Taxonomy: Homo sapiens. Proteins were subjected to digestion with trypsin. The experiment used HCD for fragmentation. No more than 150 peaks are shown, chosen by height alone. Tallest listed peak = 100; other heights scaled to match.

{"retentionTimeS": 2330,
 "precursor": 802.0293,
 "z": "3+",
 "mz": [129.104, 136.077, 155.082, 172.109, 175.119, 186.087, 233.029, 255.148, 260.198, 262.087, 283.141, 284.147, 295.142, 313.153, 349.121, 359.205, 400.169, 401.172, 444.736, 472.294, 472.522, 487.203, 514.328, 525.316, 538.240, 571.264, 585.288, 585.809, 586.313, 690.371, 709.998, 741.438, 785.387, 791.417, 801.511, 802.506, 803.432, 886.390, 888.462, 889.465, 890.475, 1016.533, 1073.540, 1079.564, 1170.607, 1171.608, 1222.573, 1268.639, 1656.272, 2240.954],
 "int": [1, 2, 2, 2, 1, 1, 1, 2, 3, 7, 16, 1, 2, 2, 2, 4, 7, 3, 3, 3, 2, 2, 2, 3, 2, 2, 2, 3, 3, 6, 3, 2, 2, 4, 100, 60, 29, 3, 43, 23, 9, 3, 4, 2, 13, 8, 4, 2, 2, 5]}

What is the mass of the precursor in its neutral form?
Take the m/z, subtract 1.00728, multiply what remains by 3, and you get 2403.066 Da.

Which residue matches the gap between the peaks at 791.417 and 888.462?
For a gap of 97.045, the match is proline (P), with residue mass 97.053.

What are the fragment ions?
155.082 -> int. PG | 175.119 -> y1 | 255.148 -> y2-17 | 262.087 -> b2 | 283.141 -> int. PGQ | 295.142 -> int. PSQ-18 | 313.153 -> int. PSQ | 349.121 -> b3 | 359.205 -> y3 | 400.169 -> int. PGMN | 401.172 -> int. PGMN isotope | 444.736 -> y8^2+ | 472.294 -> y4 | 585.809 -> y11^2+ | 586.313 -> y11^2+ isotope | 690.371 -> y6 | 785.387 -> y15^2+ | 791.417 -> y7 | 888.462 -> y8 | 889.465 -> y8 isotope | 890.475 -> y8 2nd isotope | 1016.533 -> y9 | 1073.540 -> y10 | 1170.607 -> y11 | 1171.608 -> y11 isotope

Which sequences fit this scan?
* M[+15.9949]NSPSQSSPGMNPGQPTSMLSPR - confident

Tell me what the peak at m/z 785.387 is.
The peak at m/z 785.387 is the ion y15^2+, which here means the last 15 residues (PGMNPGQPTSMLSPR), charge 2+.

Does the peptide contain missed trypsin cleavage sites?
No site was missed.

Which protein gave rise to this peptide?
Nuclear receptor coactivator 2 (NCOA2, Q15596), residues 467 to 489.

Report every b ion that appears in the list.
b2 and b3.